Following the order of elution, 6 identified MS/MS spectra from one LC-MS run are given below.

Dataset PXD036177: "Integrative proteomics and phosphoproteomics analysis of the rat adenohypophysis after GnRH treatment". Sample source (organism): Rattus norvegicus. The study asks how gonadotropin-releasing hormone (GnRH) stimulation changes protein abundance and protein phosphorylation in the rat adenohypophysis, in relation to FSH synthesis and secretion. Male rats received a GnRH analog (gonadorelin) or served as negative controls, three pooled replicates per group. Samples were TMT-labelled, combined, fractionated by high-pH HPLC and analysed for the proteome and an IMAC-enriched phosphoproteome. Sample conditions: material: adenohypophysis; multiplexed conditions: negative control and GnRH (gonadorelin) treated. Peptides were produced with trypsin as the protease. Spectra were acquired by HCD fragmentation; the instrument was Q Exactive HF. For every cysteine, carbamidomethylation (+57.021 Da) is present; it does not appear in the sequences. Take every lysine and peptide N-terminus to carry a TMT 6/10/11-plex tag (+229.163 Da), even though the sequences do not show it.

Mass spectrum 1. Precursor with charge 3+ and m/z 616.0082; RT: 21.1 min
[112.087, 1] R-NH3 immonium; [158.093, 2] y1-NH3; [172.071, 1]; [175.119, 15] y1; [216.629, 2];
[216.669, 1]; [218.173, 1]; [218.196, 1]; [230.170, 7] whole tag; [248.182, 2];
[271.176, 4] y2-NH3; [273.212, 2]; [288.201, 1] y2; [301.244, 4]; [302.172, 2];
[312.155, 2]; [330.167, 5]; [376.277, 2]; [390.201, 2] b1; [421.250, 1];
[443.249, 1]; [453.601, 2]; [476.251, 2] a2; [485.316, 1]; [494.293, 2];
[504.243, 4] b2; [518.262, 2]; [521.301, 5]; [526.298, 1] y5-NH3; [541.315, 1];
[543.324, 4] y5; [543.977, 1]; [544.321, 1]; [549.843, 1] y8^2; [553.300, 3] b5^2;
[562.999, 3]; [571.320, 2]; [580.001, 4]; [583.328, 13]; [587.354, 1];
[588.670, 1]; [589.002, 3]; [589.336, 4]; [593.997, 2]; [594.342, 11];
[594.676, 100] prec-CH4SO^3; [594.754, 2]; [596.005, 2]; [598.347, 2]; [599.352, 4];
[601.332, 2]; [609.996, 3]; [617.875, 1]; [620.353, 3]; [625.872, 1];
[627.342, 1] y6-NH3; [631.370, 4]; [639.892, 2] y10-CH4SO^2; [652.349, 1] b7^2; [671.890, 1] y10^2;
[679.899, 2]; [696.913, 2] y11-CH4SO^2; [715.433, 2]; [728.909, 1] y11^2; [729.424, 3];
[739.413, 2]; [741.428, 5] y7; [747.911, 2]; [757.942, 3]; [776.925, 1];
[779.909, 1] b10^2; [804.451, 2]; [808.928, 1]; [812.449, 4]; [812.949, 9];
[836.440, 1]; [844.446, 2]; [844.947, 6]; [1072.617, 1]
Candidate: CNPM[Oxidation]KPTPGTLR
Confidence: 0.99
Molecular formula: C73[13C]8H138N20[15N]2O22S2
Mass error: +1.1 ppm
Bond coverage: 7 of 11
Protein: Endosome-lysosome associated apoptosis and autophagy regulator 1 (Elapor1, F1MAB2)
Residues: 820-831
Observed mass: 1845.003 Da
Order taken from the database: P3-M4, P6-T7, P8-T10

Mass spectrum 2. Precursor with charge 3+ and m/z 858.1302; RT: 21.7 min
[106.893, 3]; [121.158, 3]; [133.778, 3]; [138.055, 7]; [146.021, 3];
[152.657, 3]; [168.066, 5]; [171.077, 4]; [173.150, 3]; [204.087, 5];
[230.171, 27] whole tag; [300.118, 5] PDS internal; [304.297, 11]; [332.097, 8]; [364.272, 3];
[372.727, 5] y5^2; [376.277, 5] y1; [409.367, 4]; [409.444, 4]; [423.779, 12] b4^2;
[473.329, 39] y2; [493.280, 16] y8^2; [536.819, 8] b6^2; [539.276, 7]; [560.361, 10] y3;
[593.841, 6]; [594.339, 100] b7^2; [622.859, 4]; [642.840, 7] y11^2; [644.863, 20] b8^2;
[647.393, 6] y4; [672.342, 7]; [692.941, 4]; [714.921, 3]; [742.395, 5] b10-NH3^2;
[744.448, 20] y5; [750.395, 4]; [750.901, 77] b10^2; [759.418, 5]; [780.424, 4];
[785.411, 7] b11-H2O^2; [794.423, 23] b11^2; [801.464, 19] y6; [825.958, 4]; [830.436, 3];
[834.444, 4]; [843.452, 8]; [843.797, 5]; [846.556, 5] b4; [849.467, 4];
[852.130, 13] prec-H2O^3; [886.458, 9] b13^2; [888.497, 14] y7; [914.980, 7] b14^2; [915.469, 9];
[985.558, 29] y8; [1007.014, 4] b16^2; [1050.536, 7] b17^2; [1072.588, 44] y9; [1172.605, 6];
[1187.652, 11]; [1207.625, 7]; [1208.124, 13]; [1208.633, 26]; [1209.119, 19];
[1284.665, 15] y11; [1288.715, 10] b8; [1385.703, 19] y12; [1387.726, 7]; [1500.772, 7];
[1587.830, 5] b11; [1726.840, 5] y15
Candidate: TASKPEDTPDSPSGPSSPK
Confidence: 0.99
Molecular formula: C102[13C]12H185N24[15N]3O39
Mass error: +2.0 ppm
Bond coverage: 13 of 18
Observed mass: 2571.369 Da
Order taken from the database: T1-K4, P5-E6, P9-D10

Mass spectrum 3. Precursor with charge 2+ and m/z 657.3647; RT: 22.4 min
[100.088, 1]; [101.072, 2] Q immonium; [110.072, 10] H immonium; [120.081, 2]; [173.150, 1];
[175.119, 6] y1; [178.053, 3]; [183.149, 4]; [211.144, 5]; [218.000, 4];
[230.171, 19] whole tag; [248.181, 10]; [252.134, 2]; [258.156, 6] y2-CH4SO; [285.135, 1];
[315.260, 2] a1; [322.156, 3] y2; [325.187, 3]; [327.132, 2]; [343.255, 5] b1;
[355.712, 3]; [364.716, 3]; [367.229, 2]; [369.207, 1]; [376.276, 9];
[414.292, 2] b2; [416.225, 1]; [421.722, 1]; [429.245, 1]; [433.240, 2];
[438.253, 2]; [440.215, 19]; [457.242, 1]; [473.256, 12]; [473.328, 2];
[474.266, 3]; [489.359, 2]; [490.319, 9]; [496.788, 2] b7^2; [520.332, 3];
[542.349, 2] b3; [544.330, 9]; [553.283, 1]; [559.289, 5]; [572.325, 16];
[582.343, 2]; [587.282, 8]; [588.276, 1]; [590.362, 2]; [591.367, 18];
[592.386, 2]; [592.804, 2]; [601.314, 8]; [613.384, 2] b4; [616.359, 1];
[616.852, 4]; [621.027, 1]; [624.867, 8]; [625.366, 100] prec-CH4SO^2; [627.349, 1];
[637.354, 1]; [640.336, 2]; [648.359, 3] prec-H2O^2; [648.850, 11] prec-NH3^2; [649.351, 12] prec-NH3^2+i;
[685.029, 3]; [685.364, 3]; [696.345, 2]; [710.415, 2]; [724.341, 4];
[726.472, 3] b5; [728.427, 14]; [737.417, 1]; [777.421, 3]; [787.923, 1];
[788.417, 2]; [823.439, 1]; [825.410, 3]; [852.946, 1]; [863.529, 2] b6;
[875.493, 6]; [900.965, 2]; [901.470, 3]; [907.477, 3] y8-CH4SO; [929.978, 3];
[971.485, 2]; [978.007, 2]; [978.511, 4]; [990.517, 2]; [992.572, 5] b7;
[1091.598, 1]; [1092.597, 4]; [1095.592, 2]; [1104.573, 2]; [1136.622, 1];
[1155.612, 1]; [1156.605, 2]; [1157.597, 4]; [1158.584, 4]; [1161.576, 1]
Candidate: LAQALHEM[Oxidation]R
Confidence: 0.90
Molecular formula: C53[13C]4H97N16[15N]O16S
Mass error: +1.8 ppm
Bond coverage: 8 of 8
Observed mass: 1312.715 Da
Order taken from the database: none

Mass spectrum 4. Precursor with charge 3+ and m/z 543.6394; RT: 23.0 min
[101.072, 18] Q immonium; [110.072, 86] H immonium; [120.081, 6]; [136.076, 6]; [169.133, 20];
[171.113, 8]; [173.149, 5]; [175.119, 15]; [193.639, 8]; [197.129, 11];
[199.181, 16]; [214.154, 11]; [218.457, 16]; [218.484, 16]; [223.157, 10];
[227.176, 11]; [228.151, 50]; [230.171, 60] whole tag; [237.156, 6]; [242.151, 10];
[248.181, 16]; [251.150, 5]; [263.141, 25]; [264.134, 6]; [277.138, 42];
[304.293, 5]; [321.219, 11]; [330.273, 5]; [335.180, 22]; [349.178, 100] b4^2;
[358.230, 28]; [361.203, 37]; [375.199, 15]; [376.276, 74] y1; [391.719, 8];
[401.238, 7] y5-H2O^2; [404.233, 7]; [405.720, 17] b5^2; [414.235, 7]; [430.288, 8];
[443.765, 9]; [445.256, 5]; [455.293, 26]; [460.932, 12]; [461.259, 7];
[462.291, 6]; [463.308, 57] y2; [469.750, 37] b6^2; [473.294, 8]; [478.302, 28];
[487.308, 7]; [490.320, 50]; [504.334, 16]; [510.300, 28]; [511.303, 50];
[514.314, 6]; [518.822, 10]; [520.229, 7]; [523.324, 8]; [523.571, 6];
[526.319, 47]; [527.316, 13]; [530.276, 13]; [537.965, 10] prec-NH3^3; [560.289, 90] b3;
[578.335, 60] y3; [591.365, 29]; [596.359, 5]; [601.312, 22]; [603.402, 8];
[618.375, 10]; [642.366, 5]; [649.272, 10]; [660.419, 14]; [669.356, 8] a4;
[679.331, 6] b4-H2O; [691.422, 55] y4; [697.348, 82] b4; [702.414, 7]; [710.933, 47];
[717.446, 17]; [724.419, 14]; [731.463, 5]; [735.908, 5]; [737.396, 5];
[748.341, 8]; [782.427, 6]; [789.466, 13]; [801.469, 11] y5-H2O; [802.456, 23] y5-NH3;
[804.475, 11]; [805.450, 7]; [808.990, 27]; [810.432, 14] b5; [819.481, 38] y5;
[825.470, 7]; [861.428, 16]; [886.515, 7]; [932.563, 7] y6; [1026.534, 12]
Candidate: NTDHIQLDSK
Confidence: 0.99
Molecular formula: C64[13C]8H119N17[15N]2O23
Mass error: +1.7 ppm
Bond coverage: 7 of 9
Observed mass: 1627.896 Da
Order taken from the database: N1-D3

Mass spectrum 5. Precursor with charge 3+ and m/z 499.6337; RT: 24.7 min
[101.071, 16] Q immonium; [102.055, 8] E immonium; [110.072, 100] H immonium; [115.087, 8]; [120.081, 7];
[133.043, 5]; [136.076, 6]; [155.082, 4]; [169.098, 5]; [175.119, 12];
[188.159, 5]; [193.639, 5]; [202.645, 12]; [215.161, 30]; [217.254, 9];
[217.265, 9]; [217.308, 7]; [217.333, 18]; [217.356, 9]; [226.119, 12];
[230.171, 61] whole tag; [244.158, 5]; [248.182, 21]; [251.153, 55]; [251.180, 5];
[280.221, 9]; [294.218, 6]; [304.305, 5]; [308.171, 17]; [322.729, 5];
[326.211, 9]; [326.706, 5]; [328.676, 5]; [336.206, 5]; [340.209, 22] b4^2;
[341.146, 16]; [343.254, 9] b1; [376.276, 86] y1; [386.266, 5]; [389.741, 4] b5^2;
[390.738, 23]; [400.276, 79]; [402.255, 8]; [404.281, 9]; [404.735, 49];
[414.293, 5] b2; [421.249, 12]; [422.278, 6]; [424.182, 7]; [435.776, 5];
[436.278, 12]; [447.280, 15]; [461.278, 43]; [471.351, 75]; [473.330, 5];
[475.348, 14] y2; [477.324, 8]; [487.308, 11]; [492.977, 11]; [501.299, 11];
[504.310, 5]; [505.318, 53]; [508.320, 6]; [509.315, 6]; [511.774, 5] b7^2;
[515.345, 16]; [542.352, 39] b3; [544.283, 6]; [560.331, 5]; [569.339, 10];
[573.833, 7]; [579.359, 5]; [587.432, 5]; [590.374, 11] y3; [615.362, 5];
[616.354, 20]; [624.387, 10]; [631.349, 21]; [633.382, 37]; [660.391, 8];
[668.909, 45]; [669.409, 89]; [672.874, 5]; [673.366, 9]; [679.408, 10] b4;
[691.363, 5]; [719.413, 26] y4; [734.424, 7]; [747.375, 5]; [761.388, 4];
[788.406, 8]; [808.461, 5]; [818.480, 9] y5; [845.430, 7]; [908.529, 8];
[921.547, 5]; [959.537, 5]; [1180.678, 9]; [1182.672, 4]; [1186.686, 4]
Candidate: IAQHVEDVK
Confidence: 0.99
Molecular formula: C61[13C]8H115N15[15N]2O19
Mass error: +1.9 ppm
Bond coverage: 8 of 8
Protein: Syntaxin-2 (Stx2, P50279)
Residues: 48-56
Observed mass: 1495.879 Da
Order taken from the database: none

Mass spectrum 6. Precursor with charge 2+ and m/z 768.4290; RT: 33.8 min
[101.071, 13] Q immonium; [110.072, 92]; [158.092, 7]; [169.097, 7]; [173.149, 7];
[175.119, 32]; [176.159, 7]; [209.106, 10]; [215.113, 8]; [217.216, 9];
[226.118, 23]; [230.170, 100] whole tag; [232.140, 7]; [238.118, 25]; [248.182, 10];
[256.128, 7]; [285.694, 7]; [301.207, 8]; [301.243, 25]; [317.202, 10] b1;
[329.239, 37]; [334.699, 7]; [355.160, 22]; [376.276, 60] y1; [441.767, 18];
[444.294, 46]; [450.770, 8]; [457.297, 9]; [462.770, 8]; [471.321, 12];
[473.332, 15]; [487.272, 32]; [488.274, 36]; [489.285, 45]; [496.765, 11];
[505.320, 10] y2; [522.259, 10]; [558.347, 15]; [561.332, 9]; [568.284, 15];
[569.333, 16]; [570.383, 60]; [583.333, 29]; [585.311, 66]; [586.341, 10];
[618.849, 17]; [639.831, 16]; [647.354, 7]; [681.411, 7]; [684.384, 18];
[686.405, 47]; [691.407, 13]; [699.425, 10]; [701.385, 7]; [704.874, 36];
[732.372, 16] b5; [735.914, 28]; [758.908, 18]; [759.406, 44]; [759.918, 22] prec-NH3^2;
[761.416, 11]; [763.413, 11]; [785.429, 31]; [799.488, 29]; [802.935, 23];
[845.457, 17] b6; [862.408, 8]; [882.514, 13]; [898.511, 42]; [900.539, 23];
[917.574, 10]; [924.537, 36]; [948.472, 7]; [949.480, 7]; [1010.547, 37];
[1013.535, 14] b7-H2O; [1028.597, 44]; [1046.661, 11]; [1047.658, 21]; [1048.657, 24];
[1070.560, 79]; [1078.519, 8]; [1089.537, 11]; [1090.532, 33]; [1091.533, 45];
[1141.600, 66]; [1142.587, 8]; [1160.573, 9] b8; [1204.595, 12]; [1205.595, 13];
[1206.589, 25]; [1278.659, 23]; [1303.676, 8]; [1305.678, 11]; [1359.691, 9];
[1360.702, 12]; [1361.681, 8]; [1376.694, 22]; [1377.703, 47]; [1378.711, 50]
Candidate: SQSAEIWEK
Confidence: 0.90
Molecular formula: C63[13C]8H112N14[15N]2O21
Mass error: +2.4 ppm
Bond coverage: 5 of 8
Protein: Arginine/serine-rich coiled-coil protein 2 (Rsrc2, Q5PQR4)
Residues: 290-298
Observed mass: 1534.843 Da
Order taken from the database: Q2-E5